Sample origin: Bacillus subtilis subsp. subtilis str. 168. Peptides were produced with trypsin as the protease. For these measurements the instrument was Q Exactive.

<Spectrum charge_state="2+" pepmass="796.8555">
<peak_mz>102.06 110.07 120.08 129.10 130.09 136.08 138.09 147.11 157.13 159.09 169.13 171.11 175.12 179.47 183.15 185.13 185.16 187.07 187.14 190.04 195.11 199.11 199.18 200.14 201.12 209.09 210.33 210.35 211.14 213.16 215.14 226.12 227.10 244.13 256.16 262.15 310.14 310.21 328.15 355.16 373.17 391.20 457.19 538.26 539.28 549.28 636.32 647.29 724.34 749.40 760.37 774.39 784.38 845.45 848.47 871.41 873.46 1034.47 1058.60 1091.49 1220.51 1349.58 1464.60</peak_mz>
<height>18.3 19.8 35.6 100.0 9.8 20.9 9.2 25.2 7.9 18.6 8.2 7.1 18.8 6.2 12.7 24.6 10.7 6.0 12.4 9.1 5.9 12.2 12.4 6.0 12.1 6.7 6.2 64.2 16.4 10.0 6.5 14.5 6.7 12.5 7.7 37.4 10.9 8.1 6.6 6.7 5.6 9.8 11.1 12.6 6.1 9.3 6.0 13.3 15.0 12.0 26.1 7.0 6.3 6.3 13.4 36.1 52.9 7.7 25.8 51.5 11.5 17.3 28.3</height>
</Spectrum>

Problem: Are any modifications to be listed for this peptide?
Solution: Negative.

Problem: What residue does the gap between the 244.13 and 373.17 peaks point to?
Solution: Gap: 129.04 | Match: glutamate (E) | Residue mass: 129.04

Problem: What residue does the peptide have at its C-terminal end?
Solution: R (arginine).

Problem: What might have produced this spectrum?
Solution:
1. KDEEGYFWFESR (high, 99%)

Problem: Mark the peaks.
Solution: 1091.49 = y8, 262.15 = y2, 871.41 = y6, 120.08 = Imm-F, 1464.60 = y11, 136.08 = Imm-Y, 175.12 = y1, 159.09 = Imm-W, 102.06 = Imm-E, 1349.58 = y10, 724.34 = y5, 226.12 = b2-H2O, 538.26 = y4, 244.13 = b2, 391.20 = y3, 1034.47 = y7, 355.16 = b3-H2O, 227.10 = b2-NH3, 373.17 = b3

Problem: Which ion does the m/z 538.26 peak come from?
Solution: Assignment for m/z 538.26: y4, i.e. the last 4 residues (FESR), charge 1+.

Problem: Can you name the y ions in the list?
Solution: y1, y2, y3, y4, y5, y6, y7, y8, y10 and y11.